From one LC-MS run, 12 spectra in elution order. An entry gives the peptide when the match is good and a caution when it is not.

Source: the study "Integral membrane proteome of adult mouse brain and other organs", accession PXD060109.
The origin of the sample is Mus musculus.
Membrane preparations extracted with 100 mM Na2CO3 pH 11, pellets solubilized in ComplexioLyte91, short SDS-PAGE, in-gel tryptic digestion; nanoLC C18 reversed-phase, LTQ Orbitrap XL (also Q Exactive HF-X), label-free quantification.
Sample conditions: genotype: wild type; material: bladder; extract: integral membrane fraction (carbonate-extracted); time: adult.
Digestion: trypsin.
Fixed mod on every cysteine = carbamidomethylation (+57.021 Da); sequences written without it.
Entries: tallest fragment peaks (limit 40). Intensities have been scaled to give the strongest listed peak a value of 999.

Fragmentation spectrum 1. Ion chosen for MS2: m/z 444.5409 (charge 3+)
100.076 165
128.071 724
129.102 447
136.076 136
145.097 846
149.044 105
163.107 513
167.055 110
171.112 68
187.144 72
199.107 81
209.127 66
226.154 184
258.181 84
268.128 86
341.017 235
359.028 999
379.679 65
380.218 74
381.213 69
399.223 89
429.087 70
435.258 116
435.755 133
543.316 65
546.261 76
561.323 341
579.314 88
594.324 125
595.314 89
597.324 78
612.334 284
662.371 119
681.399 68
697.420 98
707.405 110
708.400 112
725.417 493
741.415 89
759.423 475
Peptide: HREEAYENQR (0.60); or something unlisted (0.40)
Fragment annotation: 136.076 = Imm-Y; 546.261 = y4

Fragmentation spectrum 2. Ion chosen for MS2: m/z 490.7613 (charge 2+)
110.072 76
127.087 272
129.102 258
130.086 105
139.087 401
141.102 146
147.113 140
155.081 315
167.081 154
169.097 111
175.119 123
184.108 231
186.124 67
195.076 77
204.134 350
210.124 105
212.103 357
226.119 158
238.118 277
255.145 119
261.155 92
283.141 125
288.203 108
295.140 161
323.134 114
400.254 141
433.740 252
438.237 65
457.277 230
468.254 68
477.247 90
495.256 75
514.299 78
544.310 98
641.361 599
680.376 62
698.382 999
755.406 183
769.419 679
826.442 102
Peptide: no peptide assigned

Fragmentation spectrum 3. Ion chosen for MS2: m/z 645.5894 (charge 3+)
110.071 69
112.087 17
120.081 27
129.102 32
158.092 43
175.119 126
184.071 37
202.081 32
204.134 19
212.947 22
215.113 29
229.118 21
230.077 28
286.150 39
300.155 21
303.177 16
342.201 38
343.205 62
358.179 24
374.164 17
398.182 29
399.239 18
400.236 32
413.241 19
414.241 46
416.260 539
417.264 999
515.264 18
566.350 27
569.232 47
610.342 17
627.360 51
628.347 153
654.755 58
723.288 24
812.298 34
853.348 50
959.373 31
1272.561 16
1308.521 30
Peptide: NDPYHPDHFSCSNCGK (0.90)
Modified residues: only the fixed ones
Fragment annotation: 110.071 = Imm-H; 120.081 = Imm-F; 129.102 = y1-H2O; 202.081 = a2; 204.134 = y2; 230.077 = b2; 569.232 = y14+++; 654.755 = y11++; 723.288 = y12++; 812.298 = y7; 853.348 = y14++; 959.373 = y8; 1308.521 = y11

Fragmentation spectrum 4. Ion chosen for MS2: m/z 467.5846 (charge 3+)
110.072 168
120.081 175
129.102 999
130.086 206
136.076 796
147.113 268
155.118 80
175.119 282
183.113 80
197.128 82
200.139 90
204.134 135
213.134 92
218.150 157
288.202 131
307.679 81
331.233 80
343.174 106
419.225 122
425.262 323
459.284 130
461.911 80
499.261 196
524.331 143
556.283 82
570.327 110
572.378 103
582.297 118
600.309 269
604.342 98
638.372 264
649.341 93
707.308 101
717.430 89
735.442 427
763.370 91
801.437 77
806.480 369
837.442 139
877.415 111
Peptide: RGEVGTYNVHLR (0.99)
Modified residues: none
Fragment annotation: 110.072 = Imm-H; 136.076 = Imm-Y; 175.119 = y1; 213.134 = y3++; 288.202 = y2; 343.174 = b3; 425.262 = y3; 461.911 = precursor-NH3+++; 499.261 = b5; 524.331 = y4; 582.297 = b6-H2O; 600.309 = b6; 638.372 = y5; 763.370 = b7; 801.437 = y6; 877.415 = b8

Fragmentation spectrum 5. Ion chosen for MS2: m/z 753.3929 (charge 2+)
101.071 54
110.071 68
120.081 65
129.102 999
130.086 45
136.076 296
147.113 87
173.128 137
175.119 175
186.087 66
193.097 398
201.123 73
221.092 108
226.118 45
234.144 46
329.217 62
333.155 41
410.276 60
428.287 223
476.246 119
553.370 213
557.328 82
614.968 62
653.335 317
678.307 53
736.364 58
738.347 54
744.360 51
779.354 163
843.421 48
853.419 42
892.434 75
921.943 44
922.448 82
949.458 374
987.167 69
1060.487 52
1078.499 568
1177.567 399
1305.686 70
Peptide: SIKVEGLTSDTAER (0.99)
Modified residues: none
Fragment annotation: 173.128 = a2; 175.119 = y1; 201.123 = b2; 329.217 = b3; 410.276 = b4-H2O; 428.287 = b4; 476.246 = y4; 557.328 = b5; 653.335 = y12++; 678.307 = y6; 779.354 = y7; 892.434 = y8; 949.458 = y9; 1060.487 = y10-H2O; 1078.499 = y10; 1177.567 = y11

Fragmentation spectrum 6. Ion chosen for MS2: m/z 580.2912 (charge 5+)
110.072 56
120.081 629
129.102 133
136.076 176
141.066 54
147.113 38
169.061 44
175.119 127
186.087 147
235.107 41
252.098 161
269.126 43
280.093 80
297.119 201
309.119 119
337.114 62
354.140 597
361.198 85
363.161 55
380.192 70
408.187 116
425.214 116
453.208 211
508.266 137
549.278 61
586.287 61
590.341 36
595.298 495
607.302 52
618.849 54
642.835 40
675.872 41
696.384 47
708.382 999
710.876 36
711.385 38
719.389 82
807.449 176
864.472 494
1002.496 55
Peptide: NGYLHVFYDFGFSNGPVHLEDTLKK (0.60); or something unlisted (0.40)
Fragment annotation: 110.072 = Imm-H; 120.081 = Imm-F; 129.102 = y1-H2O; 136.076 = Imm-Y; 147.113 = y1; 590.341 = y10++; 618.849 = y11++; 675.872 = y12++; 710.876 = y13-NH3++; 719.389 = y13++

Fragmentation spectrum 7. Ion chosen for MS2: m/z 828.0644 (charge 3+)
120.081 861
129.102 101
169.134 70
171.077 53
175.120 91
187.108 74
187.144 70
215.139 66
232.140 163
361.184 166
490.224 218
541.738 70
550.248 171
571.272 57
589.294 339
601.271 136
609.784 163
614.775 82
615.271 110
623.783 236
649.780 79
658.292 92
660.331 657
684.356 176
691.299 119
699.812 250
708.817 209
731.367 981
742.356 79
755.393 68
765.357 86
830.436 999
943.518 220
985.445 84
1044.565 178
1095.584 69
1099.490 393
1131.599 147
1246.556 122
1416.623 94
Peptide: no peptide assigned

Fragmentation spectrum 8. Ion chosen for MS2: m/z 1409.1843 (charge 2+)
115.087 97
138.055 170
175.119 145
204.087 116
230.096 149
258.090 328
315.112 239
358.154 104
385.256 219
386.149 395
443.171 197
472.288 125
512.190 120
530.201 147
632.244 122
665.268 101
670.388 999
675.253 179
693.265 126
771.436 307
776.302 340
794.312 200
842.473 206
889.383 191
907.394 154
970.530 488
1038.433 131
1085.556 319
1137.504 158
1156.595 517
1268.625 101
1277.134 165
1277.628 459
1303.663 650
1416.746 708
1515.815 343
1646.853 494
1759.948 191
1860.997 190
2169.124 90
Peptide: YTPCGAGSYTIMVLFADQATPTSPIR (0.99)
Modified residues: only the fixed ones
Fragment annotation: 175.119 = y1; 230.096 = int. PC-CO; 258.090 = int. PC; 315.112 = int. PCG; 385.256 = y3; 386.149 = int. PCGA; 443.171 = int. PCGAG; 472.288 = y4; 530.201 = int. PCGAGS; 632.244 = b6-H2O; 670.388 = y6; 771.436 = y7; 776.302 = b8-H2O; 794.312 = b8; 842.473 = y8; 970.530 = y9; 1085.556 = y10; 1156.595 = y11; 1268.625 = y24-NH3++; 1277.134 = y24++; 1277.628 = y24++ isotope; 1303.663 = y12; 1416.746 = y13; 1515.815 = y14; 1646.853 = y15; 1759.948 = y16; 1860.997 = y17

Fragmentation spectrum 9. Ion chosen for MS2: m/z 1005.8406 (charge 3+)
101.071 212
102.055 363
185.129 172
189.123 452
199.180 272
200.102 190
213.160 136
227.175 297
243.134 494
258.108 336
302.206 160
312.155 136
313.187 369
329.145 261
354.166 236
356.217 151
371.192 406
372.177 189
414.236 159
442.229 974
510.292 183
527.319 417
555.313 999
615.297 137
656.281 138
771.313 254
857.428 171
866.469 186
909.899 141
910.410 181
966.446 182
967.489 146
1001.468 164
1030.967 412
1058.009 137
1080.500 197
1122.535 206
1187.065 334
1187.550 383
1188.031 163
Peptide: LAQELPDVTNEDSAFQKDLEELEVILG (0.90)
Modified residues: none
Fragment annotation: 101.071 = Imm-Q; 102.055 = Imm-E; 185.129 = b2; 189.123 = y2; 302.206 = y3; 312.155 = int. PDV; 313.187 = b3; 329.145 = int. AQE; 354.166 = int. LEE-H2O; 371.192 = int. QEL; 372.177 = int. LEE; 414.236 = a4; 442.229 = b4; 527.319 = a5; 555.313 = b5; 866.469 = b8; 1001.468 = b18++; 1058.009 = b19++; 1122.535 = b20++; 1187.065 = b21++

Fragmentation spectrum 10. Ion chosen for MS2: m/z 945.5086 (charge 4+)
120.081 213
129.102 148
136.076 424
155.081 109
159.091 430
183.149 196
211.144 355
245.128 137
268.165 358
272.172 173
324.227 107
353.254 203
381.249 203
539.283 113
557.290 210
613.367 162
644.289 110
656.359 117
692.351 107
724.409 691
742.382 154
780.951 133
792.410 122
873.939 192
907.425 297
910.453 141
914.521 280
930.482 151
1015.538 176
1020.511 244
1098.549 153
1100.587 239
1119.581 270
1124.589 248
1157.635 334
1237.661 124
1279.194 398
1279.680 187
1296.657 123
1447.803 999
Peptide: EVTNLVATYPQGFMTWLGPIIPIITLCHPDIIR (0.90)
Modified residues: only the fixed ones
Fragment annotation: 120.081 = Imm-F; 136.076 = Imm-Y; 155.081 = int. GP; 159.091 = Imm-W; 183.149 = int. PI-CO; 211.144 = int. PI; 268.165 = int. LGP; 324.227 = int. PII; 381.249 = int. LGPI; 539.283 = b5-H2O; 557.290 = b5; 613.367 = y5; 656.359 = b6; 724.409 = y12++; 780.951 = y13++; 910.453 = y7; 914.521 = y16++; 1124.589 = y9; 1237.661 = y10; 1447.803 = y12

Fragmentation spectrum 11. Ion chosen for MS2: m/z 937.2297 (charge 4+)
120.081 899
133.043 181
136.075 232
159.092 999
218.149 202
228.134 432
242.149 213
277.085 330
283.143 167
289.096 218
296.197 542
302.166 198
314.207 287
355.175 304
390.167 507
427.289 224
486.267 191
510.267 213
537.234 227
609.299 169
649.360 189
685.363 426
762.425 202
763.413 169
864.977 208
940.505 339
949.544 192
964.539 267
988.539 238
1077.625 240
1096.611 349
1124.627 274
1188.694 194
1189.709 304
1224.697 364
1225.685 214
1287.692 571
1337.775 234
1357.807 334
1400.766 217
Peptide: GGLFYATGLCQLCTSAAVFSGALIYAIHTEEILAK (0.60); or something unlisted (0.40)
Fragment annotation: 120.081 = Imm-F; 133.043 = Imm-C(cam); 136.075 = Imm-Y; 218.149 = y2; 228.134 = b3; 242.149 = int. AAV; 314.207 = y3-NH3; 427.289 = y4-NH3; 609.299 = b6; 864.977 = y16++; 940.505 = y8; 1124.627 = y10; 1287.692 = y11; 1400.766 = y12

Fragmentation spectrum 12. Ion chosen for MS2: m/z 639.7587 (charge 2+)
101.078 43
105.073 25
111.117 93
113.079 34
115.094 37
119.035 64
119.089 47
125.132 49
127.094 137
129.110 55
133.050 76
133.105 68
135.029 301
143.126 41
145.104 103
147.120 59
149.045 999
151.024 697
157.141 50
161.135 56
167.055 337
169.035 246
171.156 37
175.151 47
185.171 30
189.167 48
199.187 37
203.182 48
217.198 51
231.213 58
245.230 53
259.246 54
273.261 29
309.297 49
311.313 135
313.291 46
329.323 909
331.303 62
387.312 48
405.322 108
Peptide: no peptide assigned